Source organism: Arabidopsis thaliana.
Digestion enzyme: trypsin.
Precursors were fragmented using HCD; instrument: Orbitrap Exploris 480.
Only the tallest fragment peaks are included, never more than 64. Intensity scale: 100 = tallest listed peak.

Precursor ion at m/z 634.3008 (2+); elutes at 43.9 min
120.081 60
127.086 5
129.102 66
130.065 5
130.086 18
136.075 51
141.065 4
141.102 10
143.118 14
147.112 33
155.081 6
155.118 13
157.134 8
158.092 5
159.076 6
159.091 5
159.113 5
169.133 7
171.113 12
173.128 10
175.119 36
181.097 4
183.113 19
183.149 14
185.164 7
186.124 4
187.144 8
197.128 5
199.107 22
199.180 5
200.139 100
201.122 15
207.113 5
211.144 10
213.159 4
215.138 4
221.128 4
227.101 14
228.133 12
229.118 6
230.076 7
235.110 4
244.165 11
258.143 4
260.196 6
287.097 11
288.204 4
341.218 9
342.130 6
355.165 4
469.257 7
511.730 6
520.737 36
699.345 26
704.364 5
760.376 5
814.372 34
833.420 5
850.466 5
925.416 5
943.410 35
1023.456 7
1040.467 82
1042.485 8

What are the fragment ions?
120.081 [imm(F)], 158.092 [y1-NH3], 175.119 [y1], 183.149 [internal-LP-CO], 199.107 [internal-PE-CO], 200.139 [a2], 211.144 [internal-LP], 227.101 [internal-PE], 228.133 [b2], 342.130 [internal-PED], 469.257 [y3], 511.730 [y8-H2O 2+], 520.737 [y8 2+], 699.345 [y5], 814.372 [y6], 943.410 [y7], 1040.467 [y8]

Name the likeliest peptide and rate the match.
  NLPEDTEFFR, firm

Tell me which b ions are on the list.
b2.

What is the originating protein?
Beta-amylase 3, chloroplastic (BAM3, O23553), residues 316 to 325; number of other genes with the same peptide: 1.

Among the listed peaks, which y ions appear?
y1, y3, y5, y6, y7 and y8.

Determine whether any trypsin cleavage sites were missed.
Zero missed sites.